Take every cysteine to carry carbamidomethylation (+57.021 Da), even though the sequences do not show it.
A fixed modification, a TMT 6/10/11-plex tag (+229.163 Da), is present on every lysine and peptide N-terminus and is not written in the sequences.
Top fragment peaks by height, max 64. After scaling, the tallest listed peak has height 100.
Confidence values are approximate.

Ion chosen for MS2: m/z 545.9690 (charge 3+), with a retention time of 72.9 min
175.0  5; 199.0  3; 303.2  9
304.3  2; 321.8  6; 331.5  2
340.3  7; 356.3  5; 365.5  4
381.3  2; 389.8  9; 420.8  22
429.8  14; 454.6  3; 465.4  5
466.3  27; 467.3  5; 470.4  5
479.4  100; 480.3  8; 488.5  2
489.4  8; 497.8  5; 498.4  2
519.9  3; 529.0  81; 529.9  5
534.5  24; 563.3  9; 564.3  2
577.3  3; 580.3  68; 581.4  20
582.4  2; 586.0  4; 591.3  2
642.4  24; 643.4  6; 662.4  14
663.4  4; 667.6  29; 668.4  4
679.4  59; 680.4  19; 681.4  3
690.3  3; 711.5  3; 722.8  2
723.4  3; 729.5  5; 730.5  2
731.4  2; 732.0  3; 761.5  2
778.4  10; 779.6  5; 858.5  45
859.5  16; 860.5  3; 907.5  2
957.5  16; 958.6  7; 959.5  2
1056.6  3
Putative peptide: ELGLSEVVNYQR
Confidence: 99%
Molecular formula: C69[13C]4H119N18[15N]O23; Theoretical neutral mass: 1634.8831 Da; Explained intensity: 84%; Bond coverage: 8 of 11; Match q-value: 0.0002; Protein match: Bicarbonate transport ATP-binding protein CmpC (cmpC, Q55107); Location: 606-617; Neutral mass: 1634.885 Da
Identified fragments: 175.0 -> y1 | 303.2 -> y2 | 466.3 -> y3 | 580.3 -> y4 | 679.4 -> y5 | 340.3 -> y5^2+ | 778.4 -> y6 | 389.8 -> y6^2+ | 907.5 -> y7 | 497.8 -> y8^2+ | 642.4 -> b4 | 729.5 -> b5 | 858.5 -> b6 | 429.8 -> b6^2+ | 957.5 -> b7 | 479.4 -> b7^2+ | 1056.6 -> b8 | 529.0 -> b8^2+ | 586.0 -> b9^2+ | 667.6 -> b10^2+ | 563.3 -> y4-NH3 | 662.4 -> y5-NH3 | 711.5 -> b5-H2O | 420.8 -> b6-H2O^2+ | 467.3 -> y3 iso1 | 564.3 -> y4-NH3 iso1 | 581.4 -> y4 iso1 | 643.4 -> b4 iso1 | 663.4 -> y5-NH3 iso1 | 680.4 -> y5 iso1 | 730.5 -> b5 iso1 | 779.6 -> y6 iso1 | 859.5 -> b6 iso1 | 958.6 -> b7 iso1

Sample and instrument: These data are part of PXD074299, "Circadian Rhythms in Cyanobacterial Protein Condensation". The sample analysed here came from Synechococcus elongatus PCC 7942 = FACHB-805. Pellet and supernatant proteins chloroform-methanol extracted, trypsin digested, TMT labelled and fractionated; nano C18 Reprosil column, 180 min ACN gradient, Orbitrap Fusion Lumos DDA top20 HCD. The sample: strain: PCC 7942; time: dawn; extract: soluble supernatant fraction. Digestion was done with trypsin. Acquisition: CID on Orbitrap Fusion Lumos. Fragment tolerance: 0.5 m/z.